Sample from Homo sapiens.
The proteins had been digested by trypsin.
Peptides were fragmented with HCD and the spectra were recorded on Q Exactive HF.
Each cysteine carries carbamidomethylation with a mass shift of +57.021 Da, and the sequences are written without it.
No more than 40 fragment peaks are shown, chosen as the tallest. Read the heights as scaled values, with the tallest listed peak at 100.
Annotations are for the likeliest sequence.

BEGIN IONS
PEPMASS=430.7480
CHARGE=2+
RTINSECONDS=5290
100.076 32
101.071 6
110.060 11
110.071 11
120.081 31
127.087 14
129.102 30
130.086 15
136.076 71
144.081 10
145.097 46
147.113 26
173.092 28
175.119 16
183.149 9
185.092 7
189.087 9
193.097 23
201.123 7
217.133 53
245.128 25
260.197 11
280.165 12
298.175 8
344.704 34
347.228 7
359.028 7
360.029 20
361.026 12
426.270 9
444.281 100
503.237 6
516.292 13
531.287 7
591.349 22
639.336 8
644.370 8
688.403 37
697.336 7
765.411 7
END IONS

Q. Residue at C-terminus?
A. K, that is, lysine.

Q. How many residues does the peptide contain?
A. It has 8 residues.

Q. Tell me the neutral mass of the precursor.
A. With 1.00728 as the proton mass, (m/z − 1.00728) × 2 = 859.481 Da.

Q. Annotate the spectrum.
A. y1 147.113; y2 260.197; y3 347.228; y4 444.281; y5 591.349; y6 688.403; y6(2+) 344.704; b2 173.092; y1-H2O 129.102; y1-NH3 130.086; y4-H2O 426.270; a2 145.097; int PS 185.092; int SL 201.123; int PF-CO 217.133; int PF 245.128; int PSL-H2O 280.165; int PSL 298.175; Imm-F 120.081

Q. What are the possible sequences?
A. ATPFPSLK
Confidence: 0.99

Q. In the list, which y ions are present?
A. y1, y2, y3, y4, y5 and y6.

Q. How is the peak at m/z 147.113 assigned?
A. The ion y1 gives the peak at m/z 147.113; it corresponds to the last residue (K), charge 1+.

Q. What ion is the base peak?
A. The peak at m/z 444.281 is the ion y4, which here means the last 4 residues (PSLK), charge 1+.

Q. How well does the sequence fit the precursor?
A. The calculated value is m/z 430.7475, and the resulting error is +1.3 ppm.